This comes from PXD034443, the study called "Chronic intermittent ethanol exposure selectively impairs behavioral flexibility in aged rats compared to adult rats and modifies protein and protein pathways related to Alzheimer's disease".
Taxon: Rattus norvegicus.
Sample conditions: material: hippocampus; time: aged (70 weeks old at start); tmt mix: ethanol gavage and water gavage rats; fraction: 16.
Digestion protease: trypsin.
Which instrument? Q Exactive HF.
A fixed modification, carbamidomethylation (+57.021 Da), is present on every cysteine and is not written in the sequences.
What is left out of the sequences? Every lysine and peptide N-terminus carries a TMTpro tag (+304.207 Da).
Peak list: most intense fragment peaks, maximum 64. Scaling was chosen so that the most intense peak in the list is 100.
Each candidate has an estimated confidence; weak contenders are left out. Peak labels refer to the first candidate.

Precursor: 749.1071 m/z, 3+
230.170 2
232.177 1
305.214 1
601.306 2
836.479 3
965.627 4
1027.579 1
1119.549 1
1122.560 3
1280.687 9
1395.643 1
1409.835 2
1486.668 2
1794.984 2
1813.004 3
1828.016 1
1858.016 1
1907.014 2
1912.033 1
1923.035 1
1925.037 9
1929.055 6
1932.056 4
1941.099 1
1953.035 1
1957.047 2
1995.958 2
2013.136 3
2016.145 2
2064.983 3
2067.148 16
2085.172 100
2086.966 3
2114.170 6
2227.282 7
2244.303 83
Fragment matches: y5 = 836.479; y9 = 1280.687; y11 +KD = 1828.016; b3 +LKD = 965.627; b7 = 1409.835; b11 = 1794.984; whole tag = 305.214
Best candidate: LKDSNSRPSSNK [0.90]
Modified residues: only the fixed ones; Elemental formula: C77[13C]21H168N22[15N]6O30; Monoisotopic mass: 2244.3008 Da; Error: -0.6 ppm; Bond coverage: 4 of 11; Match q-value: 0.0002; From protein: Neurabin-1 (Ppp1r9a, O35867); Position in protein: 252-263; Protein's organism: Rattus norvegicus; Order not fixed by the main ion series: K2-D3, S4-R7, P8-N11